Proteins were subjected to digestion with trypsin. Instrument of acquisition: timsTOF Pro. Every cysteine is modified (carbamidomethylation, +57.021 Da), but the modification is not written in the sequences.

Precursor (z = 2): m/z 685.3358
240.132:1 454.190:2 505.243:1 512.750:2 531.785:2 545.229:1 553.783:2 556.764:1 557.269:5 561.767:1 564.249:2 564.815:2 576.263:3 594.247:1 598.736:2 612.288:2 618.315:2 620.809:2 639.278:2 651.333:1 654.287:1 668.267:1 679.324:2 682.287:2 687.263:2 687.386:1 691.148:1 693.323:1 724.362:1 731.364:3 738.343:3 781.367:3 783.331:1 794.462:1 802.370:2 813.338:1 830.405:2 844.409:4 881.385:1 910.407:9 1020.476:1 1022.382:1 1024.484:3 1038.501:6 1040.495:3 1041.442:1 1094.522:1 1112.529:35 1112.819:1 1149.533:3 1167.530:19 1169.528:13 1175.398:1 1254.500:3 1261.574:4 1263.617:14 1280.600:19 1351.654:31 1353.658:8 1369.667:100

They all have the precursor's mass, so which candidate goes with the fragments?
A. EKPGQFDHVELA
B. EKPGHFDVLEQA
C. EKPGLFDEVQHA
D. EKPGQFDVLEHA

Answer: A
Matched b and y ion counts: 7 for A, 3 for B, 3 for C and 5 for D.

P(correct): 99%
Fragment ions: [(240.132, "b2-H2O"), (545.229, "int. PGQFD"), (556.764, "y10^2+"), (620.809, "y11^2+"), (682.287, "int. PGQFDH"), (802.370, "b7"), (830.405, "y7"), (1020.476, "b9-H2O"), (1038.501, "b9"), (1094.522, "y10-H2O"), (1112.529, "y10"), (1149.533, "b10-H2O"), (1167.530, "b10"), (1263.617, "b11-NH3"), (1280.600, "b11"), (1369.667, "precursor")]